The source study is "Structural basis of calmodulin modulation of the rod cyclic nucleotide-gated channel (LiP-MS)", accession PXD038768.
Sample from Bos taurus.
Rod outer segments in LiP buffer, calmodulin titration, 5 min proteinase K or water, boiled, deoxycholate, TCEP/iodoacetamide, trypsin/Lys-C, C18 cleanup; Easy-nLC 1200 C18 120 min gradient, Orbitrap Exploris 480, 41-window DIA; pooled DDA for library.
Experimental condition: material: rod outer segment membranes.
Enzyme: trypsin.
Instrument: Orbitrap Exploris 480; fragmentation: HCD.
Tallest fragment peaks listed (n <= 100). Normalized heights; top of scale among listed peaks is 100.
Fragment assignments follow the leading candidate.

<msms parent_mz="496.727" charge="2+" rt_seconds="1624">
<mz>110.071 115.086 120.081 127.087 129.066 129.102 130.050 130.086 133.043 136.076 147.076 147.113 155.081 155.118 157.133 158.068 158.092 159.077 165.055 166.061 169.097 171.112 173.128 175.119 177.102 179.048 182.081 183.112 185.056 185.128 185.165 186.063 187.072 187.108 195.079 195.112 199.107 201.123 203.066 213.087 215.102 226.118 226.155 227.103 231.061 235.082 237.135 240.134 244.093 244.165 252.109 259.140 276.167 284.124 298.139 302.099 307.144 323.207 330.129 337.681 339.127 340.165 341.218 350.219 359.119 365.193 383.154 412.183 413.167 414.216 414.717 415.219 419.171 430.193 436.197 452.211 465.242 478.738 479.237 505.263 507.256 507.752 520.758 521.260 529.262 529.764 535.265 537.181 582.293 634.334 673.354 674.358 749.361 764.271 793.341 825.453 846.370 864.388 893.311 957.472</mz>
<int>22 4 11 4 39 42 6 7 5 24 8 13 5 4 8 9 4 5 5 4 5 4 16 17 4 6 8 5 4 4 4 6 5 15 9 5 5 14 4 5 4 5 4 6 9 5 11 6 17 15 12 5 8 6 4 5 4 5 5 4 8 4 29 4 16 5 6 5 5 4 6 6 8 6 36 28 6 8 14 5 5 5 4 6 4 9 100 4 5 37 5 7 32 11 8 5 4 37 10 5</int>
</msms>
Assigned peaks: 535.265: y4 | 129.066: b2 | 634.334: y5 | 864.388: y7 | 436.197: y3 | 749.361: y6 | 244.093: b3 | 175.119: y1 | 359.119: b4 | 419.171: y3-NH3 | 276.167: y2 | 330.129: internal DDV | 259.140: y2-NH3 | 133.043: C(cam) immonium | 302.099: internal ADD | 158.092: y1-NH3 | 846.370: y7-H2O
First choice: GADDVVC(cam)TR
Est. probability: 0.99
Competing matches: nothing close
Chemical formula: C38H65N13O16S | Calculated monoisotopic mass: 991.4393 Da | Explained intensity: 36% | Bond coverage: 7 of 8 | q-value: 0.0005 | Observed mass: 991.439 Da